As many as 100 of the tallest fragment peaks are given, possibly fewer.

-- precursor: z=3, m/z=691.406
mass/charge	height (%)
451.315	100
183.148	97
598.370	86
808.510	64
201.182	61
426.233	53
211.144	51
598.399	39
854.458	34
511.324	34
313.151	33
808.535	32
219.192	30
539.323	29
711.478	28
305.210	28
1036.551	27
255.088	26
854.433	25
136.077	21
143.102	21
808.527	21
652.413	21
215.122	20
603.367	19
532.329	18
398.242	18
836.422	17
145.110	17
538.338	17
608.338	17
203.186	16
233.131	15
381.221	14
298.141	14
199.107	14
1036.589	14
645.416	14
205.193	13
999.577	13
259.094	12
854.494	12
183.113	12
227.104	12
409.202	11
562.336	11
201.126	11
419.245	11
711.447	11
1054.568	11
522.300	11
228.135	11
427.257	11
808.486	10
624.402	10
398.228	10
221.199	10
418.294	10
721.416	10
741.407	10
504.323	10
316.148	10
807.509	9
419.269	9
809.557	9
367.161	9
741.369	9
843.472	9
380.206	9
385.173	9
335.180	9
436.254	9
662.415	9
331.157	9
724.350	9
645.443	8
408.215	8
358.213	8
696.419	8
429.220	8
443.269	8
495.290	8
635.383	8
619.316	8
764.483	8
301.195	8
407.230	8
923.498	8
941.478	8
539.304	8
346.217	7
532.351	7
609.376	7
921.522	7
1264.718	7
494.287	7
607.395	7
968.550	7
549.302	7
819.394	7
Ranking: {"LPTNILSDLSPIPLFK(+304.21)": "confident"}
Mods: an iTRAQ 8-plex tag on K16
Chemical formula: C91[13C]7H162N21[15N]O26
Calculated mass: 2071.2236 Da
Share of listed intensity explained: 36%
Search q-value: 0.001
Measured neutral mass: 2071.196 Da
Labelled peaks:
  183.148 a2
  211.144 b2
  298.141 int(LSD-H2O)
  313.151 int(PTN)
  316.148 int(LSD)
  358.213 int(PLF)
  398.242 a4
  409.202 b4-NH3
  426.233 b4
  451.315 y1
  511.324 a5
  522.300 b5-NH3
  539.323 b5
  635.383 b6-NH3
  652.413 b6
  711.478 y3
  721.416 b7-H2O
  808.527 y4
  854.458 b8
  1036.551 b10-H2O
  1054.568 b10
  1264.718 b12

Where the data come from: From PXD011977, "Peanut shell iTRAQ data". Organism of origin: Arachis hypogaea. Experimental condition: run type: fraction series; material: shell; extract: high-pH reversed-phase peptide fraction; itraq channels: mixed treatment conditions. Enzyme used for proteolysis: trypsin. Spectrometer: TripleTOF 5600.